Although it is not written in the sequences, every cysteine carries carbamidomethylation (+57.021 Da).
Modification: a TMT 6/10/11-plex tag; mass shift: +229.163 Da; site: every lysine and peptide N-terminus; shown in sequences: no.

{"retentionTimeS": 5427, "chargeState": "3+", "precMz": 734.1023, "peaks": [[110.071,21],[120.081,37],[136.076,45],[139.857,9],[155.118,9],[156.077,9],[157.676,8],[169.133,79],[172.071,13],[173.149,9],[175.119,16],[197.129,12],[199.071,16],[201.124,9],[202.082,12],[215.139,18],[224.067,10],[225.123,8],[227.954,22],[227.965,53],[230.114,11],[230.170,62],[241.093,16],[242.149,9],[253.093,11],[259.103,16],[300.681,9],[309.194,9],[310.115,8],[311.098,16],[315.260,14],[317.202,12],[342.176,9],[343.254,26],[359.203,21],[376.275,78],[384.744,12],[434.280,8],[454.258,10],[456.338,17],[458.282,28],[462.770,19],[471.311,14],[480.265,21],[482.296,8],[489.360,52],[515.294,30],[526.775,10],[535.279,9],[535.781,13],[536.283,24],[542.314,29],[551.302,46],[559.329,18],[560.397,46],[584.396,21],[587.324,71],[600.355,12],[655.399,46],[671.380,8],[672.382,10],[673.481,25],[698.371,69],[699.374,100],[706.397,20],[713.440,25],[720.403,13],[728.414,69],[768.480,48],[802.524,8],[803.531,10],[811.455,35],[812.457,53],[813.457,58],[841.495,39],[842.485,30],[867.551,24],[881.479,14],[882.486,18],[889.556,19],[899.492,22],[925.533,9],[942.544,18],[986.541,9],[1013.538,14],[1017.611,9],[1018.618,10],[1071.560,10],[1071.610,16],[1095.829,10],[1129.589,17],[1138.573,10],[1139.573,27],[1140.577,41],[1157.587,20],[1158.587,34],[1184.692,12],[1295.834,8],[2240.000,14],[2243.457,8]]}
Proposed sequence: LQEQLTQLQSELAIK
Confidence: 0.99
Lower-ranked matches: none
Modifications: only the fixed ones; Elemental formula: C92[13C]8H172N22[15N]2O30; Mass error: -1.3 ppm; Intensity explained: 22%; Backbone bonds with an ion: 13 of 14; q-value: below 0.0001; Order taken from the database: Q7-L8
Fragment assignments: 376.275 -> y1+; 489.360 -> y2+; 560.397 -> y3+; 673.481 -> y4+; 802.524 -> y5+; 889.556 -> y6+; 1017.611 -> y7+; 343.254 -> b1+; 471.311 -> b2+; 600.355 -> b3+; 728.414 -> b4+; 841.495 -> b5+; 942.544 -> b6+; 315.260 -> a1+; 230.170 -> tag ion; 1018.618 -> y7+ 13C

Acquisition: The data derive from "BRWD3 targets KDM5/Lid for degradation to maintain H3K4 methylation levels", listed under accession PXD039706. The sample was prepared from Drosophila melanogaster. Recorded for this sample: material: embryos; time: 18-24 h after egg laying; extract: anti-HA immunoprecipitation; mixed conditions: BRWD3-HA IP and Oregon-R control IP, 3 replicates each. Enzymatic digestion was performed using trypsin. Instrument and fragmentation method: Orbitrap Fusion, HCD.